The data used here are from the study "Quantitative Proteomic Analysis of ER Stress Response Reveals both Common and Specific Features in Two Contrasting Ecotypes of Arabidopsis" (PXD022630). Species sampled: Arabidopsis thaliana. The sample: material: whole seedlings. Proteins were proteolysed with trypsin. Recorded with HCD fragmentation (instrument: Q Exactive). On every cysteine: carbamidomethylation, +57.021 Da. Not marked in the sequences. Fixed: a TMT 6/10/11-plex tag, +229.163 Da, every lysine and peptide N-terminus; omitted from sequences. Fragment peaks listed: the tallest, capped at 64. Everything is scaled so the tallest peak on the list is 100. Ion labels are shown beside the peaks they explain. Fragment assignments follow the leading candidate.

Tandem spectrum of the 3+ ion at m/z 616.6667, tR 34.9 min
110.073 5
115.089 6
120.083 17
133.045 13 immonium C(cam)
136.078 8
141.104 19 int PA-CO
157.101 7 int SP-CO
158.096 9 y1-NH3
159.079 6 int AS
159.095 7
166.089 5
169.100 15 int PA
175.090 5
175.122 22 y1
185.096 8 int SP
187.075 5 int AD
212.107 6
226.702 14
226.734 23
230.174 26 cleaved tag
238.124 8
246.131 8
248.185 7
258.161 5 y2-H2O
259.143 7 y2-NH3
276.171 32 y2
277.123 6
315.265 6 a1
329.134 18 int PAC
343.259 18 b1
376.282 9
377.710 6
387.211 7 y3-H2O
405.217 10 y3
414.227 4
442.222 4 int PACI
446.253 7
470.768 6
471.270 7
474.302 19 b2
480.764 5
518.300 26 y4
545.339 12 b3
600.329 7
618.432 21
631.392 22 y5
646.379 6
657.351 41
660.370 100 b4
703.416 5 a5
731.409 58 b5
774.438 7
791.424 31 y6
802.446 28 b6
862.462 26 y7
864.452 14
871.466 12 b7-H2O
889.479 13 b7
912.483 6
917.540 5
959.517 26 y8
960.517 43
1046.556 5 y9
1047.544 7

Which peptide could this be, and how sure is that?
{"LMADAASPACILETR": "secure, 99%"}

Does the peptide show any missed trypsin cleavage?
No site was missed.

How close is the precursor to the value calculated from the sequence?
Computed m/z 616.6567, giving +16.1 ppm error.

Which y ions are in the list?
y1, y2, y3, y4, y5, y6, y7, y8 and y9.

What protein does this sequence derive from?
Nicotinate-nucleotide pyrophosphorylase [carboxylating], chloroplastic (QPT, Q9ZU32), residues 157 to 171 (not unique: other genes encoding it, 1).